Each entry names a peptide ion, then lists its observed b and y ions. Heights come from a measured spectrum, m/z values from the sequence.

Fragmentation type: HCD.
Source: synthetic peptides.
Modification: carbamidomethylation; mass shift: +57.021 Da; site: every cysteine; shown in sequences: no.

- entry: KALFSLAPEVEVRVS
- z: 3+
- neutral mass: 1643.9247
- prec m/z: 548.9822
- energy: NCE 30
m/z 457.751 intensidad 100 y8^2+
m/z 731.445 intensidad 45 b7
m/z 589.330 intensidad 36 y5
m/z 688.399 intensidad 35 y6
m/z 914.494 intensidad 27 y8
m/z 660.408 intensidad 26 b6
m/z 460.288 intensidad 24 y4
m/z 817.441 intensidad 17 y7
m/z 957.540 intensidad 12 b9
m/z 547.324 intensidad 9 b5
m/z 493.269 intensidad 5 y9^2+
m/z 344.703 intensidad 4 y6^2+
m/z 361.219 intensidad 4 y3
m/z 106.050 intensidad 3 y1
m/z 313.223 intensidad 2 b3
m/z 366.226 intensidad 2 b7^2+
m/z 414.753 intensidad 2 b8^2+
m/z 200.139 intensidad 1 b2
m/z 720.914 intensidad 1 b13^2+
m/z 1056.609 intensidad 1 b10
END

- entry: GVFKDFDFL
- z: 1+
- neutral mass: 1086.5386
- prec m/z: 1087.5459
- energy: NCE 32
m/z 547.287 intensidad 100 b5
m/z 809.383 intensidad 64 b7
m/z 694.356 intensidad 48 b6
m/z 784.388 intensidad 36 y6
m/z 931.456 intensidad 30 y7
m/z 956.451 intensidad 23 b8
m/z 304.166 intensidad 21 b3
m/z 432.261 intensidad 10 b4
m/z 157.097 intensidad 7 b2
m/z 279.170 intensidad 7 y2
END

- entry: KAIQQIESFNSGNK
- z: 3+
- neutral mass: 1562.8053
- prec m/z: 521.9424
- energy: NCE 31
m/z 753.353 intensidad 100 y7
m/z 569.341 intensidad 91 b5
m/z 882.395 intensidad 63 y8
m/z 519.252 intensidad 47 y5
m/z 405.209 intensidad 32 y4
m/z 682.425 intensidad 32 b6
m/z 666.321 intensidad 27 y6
m/z 441.282 intensidad 24 b4
m/z 285.174 intensidad 20 b5^2+
m/z 313.223 intensidad 17 b3
m/z 318.177 intensidad 15 y3
m/z 221.145 intensidad 11 b4^2+
m/z 811.467 intensidad 10 b7
m/z 898.499 intensidad 9 b8
m/z 147.113 intensidad 7 y1
m/z 261.156 intensidad 7 y2
m/z 995.479 intensidad 7 y9
m/z 200.139 intensidad 4 b2
m/z 341.716 intensidad 3 b6^2+
m/z 333.664 intensidad 2 y6^2+
m/z 377.180 intensidad 2 y7^2+
m/z 449.753 intensidad 2 b8^2+
END

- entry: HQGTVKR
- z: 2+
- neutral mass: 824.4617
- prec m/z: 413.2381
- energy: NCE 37
m/z 560.352 intensidad 100 y5
m/z 688.410 intensidad 93 y6
m/z 175.119 intensidad 82 y1
m/z 266.125 intensidad 23 b2
m/z 303.214 intensidad 10 y2
m/z 262.135 intensidad 8 b5^2+
m/z 503.330 intensidad 7 y4
m/z 402.282 intensidad 6 y3
m/z 424.194 intensidad 2 b4
END

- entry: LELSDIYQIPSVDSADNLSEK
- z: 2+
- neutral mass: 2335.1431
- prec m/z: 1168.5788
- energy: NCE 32
m/z 1261.591 intensidad 100 y12
m/z 558.277 intensidad 35 b5
m/z 243.134 intensidad 28 b2
m/z 590.314 intensidad 20 y5
m/z 863.411 intensidad 17 y8
m/z 671.361 intensidad 14 b6
m/z 962.483 intensidad 14 b8
m/z 1374.675 intensidad 14 y13
m/z 356.218 intensidad 12 b3
m/z 978.437 intensidad 11 y9
m/z 363.187 intensidad 10 y3
m/z 705.341 intensidad 10 y6
m/z 1665.797 intensidad 8 y15
m/z 834.424 intensidad 7 b7
m/z 776.378 intensidad 5 y7
m/z 476.271 intensidad 4 y4
m/z 1075.567 intensidad 4 b9
m/z 1164.538 intensidad 4 y11
m/z 1502.733 intensidad 4 y14
m/z 443.250 intensidad 3 b4
m/z 1077.506 intensidad 3 y10
m/z 147.113 intensidad 2 y1
m/z 276.155 intensidad 2 y2
m/z 539.257 intensidad 2 y10^2+
END

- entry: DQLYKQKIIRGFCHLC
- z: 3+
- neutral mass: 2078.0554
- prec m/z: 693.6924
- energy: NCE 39
m/z 244.093 intensidad 100 b2
m/z 179.048 intensidad 51 y1
m/z 357.177 intensidad 20 b3
m/z 292.133 intensidad 16 y2
m/z 780.419 intensidad 8 y12^2+
m/z 716.371 intensidad 7 y11^2+
m/z 1303.676 intensidad 7 y10
m/z 429.191 intensidad 5 y3
m/z 825.943 intensidad 5 b13^2+
m/z 1062.497 intensidad 5 y8
m/z 1175.581 intensidad 5 y9
m/z 1431.735 intensidad 4 y11
m/z 652.342 intensidad 3 y10^2+
m/z 745.928 intensidad 3 b12^2+
m/z 949.413 intensidad 3 y7
m/z 589.222 intensidad 2 y4
m/z 793.312 intensidad 2 y6
m/z 861.950 intensidad 2 y13^2+
m/z 588.294 intensidad 1 y9^2+
END

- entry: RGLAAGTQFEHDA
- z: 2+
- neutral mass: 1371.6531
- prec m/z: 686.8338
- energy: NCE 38
m/z 1031.527 intensidad 100 b10
m/z 342.141 intensidad 75 y3
m/z 755.416 intensidad 71 b8
m/z 902.484 intensidad 39 b9
m/z 627.357 intensidad 26 b7
m/z 642.310 intensidad 22 b12^2+
m/z 526.310 intensidad 21 b6
m/z 398.251 intensidad 17 b4
m/z 469.288 intensidad 14 b5
m/z 584.797 intensidad 14 b11^2+
m/z 314.182 intensidad 10 b7^2+
m/z 451.746 intensidad 7 b9^2+
m/z 471.183 intensidad 6 y4
m/z 618.252 intensidad 6 y5
m/z 205.082 intensidad 5 y2
END

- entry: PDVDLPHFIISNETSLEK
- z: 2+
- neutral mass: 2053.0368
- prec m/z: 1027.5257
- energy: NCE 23
m/z 921.486 intensidad 100 y16^2+
m/z 540.266 intensidad 69 b5
m/z 1514.785 intensidad 62 y13
m/z 427.182 intensidad 38 b4
m/z 814.438 intensidad 37 y14^2+
m/z 954.473 intensidad 30 b17^2+
m/z 1020.521 intensidad 30 y9
m/z 907.437 intensidad 26 y8
m/z 757.896 intensidad 24 y13^2+
m/z 1147.615 intensidad 19 b10
m/z 1133.605 intensidad 18 y10
m/z 1034.531 intensidad 16 b9
m/z 871.952 intensidad 13 y15^2+
m/z 1280.673 intensidad 12 y11
m/z 476.271 intensidad 9 y4
m/z 774.378 intensidad 9 b7
m/z 577.319 intensidad 7 y5
m/z 312.155 intensidad 5 b3
m/z 389.239 intensidad 5 y3
m/z 1417.732 intensidad 5 y12
m/z 276.155 intensidad 4 y2
m/z 213.087 intensidad 3 b2
m/z 706.362 intensidad 3 y6
m/z 978.999 intensidad 3 y17^2+
END

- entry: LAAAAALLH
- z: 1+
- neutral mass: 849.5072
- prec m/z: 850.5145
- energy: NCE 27
m/z 582.361 intensidad 100 b7
m/z 469.277 intensidad 86 b6
m/z 156.077 intensidad 49 y1
m/z 269.161 intensidad 31 y2
m/z 695.445 intensidad 30 b8
m/z 398.240 intensidad 26 b5
m/z 382.245 intensidad 22 y3
m/z 453.282 intensidad 14 y4
m/z 327.203 intensidad 11 b4
m/z 524.319 intensidad 10 y5
m/z 595.356 intensidad 7 y6
m/z 666.393 intensidad 7 y7
m/z 256.166 intensidad 5 b3
END

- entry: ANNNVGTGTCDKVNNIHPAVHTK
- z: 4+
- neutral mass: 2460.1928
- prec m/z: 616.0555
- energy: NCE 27
m/z 650.327 intensidad 100 y18^3+
m/z 683.350 intensidad 26 y19^3+
m/z 759.378 intensidad 21 y21^3+
m/z 721.364 intensidad 16 y20^3+
m/z 652.378 intensidad 15 y6
m/z 186.087 intensidad 13 b2
m/z 597.637 intensidad 11 y16^3+
m/z 513.242 intensidad 8 b5
m/z 631.320 intensidad 8 y17^3+
m/z 974.987 intensidad 8 y18^2+
m/z 414.173 intensidad 7 b4
m/z 789.437 intensidad 5 y7
m/z 895.952 intensidad 5 y16^2+
m/z 147.113 intensidad 3 y1
m/z 248.160 intensidad 3 y2
m/z 300.130 intensidad 3 b3
m/z 544.947 intensidad 3 y14^3+
m/z 797.393 intensidad 3 y22^3+
m/z 816.917 intensidad 3 y14^2+
m/z 836.889 intensidad 3 b16^2+
m/z 1024.521 intensidad 3 y19^2+
m/z 326.692 intensidad 2 y6^2+
m/z 395.222 intensidad 2 y7^2+
m/z 570.263 intensidad 2 b6
m/z 679.389 intensidad 2 y12^2+
m/z 829.380 intensidad 2 b9
END

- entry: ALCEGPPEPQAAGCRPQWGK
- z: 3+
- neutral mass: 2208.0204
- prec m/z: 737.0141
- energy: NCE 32
m/z 839.910 intensidad 100 y15^2+
m/z 868.420 intensidad 51 y16^2+
m/z 678.336 intensidad 40 y12^2+
m/z 791.383 intensidad 19 y14^2+
m/z 1355.664 intensidad 17 y12
m/z 345.159 intensidad 16 b3
m/z 932.942 intensidad 13 y17^2+
m/z 185.128 intensidad 11 b2
m/z 1012.957 intensidad 9 y18^2+
m/z 988.478 intensidad 7 y8
m/z 1130.552 intensidad 7 y10
m/z 1059.515 intensidad 6 y9
m/z 615.325 intensidad 5 y5
m/z 390.214 intensidad 4 y3
m/z 204.134 intensidad 3 y2
m/z 474.202 intensidad 3 b4
m/z 531.223 intensidad 3 b5
m/z 742.857 intensidad 3 y13^2+
m/z 1581.759 intensidad 3 y14
m/z 147.113 intensidad 2 y1
m/z 565.780 intensidad 2 y10^2+
m/z 771.426 intensidad 2 y6
m/z 1484.706 intensidad 2 y13
m/z 530.261 intensidad 1 y9^2+
END

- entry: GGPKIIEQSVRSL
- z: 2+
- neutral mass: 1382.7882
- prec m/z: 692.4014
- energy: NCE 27
m/z 931.521 intensidad 100 y8
m/z 453.282 intensidad 67 b5
m/z 635.380 intensidad 50 y11^2+
m/z 818.437 intensidad 50 y7
m/z 1044.605 intensidad 50 y9
m/z 340.198 intensidad 33 b4
m/z 566.366 intensidad 33 b6
m/z 583.338 intensidad 33 b11^2+
m/z 689.394 intensidad 33 y6
END

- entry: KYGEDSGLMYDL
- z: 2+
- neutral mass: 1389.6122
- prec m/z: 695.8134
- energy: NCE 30
m/z 981.435 intensidad 100 b9
m/z 850.394 intensidad 78 b8
m/z 247.129 intensidad 72 y2
m/z 132.102 intensidad 38 y1
m/z 1144.498 intensidad 30 b10
m/z 1259.525 intensidad 18 b11
m/z 410.192 intensidad 17 y3
m/z 737.310 intensidad 16 b7
m/z 593.257 intensidad 9 b5
m/z 478.230 intensidad 8 b4
m/z 541.233 intensidad 8 y4
m/z 292.166 intensidad 5 b2
m/z 491.221 intensidad 4 b9^2+
END

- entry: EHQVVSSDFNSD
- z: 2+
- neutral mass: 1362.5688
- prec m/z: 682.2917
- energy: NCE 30
m/z 593.304 intensidad 100 b5
m/z 221.077 intensidad 87 y2
m/z 494.236 intensidad 76 b4
m/z 395.167 intensidad 74 b3
m/z 882.395 intensidad 73 b8
m/z 267.109 intensidad 58 b2
m/z 1029.464 intensidad 39 b9
m/z 335.120 intensidad 24 y3
m/z 680.336 intensidad 24 b6
m/z 1143.506 intensidad 22 b10
m/z 615.773 intensidad 15 b11^2+
m/z 134.045 intensidad 14 y1
m/z 441.701 intensidad 10 b8^2+
m/z 767.368 intensidad 7 b7
m/z 482.188 intensidad 4 y4
END